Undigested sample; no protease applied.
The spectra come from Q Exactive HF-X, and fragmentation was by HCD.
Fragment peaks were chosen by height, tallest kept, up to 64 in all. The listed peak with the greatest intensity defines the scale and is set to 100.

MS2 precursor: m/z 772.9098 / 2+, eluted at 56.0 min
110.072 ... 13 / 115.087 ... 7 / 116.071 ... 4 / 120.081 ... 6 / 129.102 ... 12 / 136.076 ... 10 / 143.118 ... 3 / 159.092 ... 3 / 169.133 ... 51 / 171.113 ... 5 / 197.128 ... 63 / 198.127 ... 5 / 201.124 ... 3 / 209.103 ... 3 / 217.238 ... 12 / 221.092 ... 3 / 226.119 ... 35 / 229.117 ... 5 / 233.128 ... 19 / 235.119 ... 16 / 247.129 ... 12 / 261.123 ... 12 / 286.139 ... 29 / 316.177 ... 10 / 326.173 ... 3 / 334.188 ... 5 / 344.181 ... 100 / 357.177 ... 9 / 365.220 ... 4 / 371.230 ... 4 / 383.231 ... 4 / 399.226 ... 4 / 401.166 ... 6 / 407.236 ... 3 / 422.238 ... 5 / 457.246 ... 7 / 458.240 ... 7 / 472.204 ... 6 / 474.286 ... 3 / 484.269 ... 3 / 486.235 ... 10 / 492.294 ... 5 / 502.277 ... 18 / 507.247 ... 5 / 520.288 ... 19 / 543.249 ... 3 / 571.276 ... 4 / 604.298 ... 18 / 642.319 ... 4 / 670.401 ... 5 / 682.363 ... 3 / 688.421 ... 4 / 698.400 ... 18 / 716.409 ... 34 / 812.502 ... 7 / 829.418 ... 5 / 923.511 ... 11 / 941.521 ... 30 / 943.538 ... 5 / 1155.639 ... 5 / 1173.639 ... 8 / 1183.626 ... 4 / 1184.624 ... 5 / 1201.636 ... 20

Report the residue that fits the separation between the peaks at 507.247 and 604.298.
Measured gap 97.051 versus residue mass 97.053: a match to proline (P).

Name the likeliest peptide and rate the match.
HPVSVPVPQPYPVE
Confidence: 0.99
Also possible: none

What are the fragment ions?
{"y2": 247.129, "y3": 344.181, "y4": 507.247, "y5": 604.298, "b2": 235.119, "b3": 334.188, "b5": 520.288, "b7": 716.409, "b8^2+": 407.236, "b9": 941.521, "b11": 1201.636, "y2-18": 229.117, "y3-18": 326.173, "b3-18": 316.177, "b5-18": 502.277, "b7-18": 698.400, "b9-18": 923.511, "b11-18": 1183.626, "a5": 492.294, "a11": 1173.639, "internal PV-28": 169.133, "internal PV": 197.128, "internal PQ": 226.119, "internal PY-28": 233.128, "internal PY": 261.123, "internal PVSV": 383.231, "internal PVPQ": 422.238, "internal PYPV": 457.246, "internal PQPY": 486.235, "H immonium": 110.072, "Y immonium": 136.076, "b11-18 M+1": 1184.624}

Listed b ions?
b2, b3, b5, b7, b8, b9 and b11.

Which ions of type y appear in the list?
y2, y3, y4 and y5.

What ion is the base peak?
Identity of m/z 344.181: y3 - the last 3 residues (PVE), charge 1+.

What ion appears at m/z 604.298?
The peak at m/z 604.298 belongs to y5, i.e. the last 5 residues (PYPVE), charge 1+.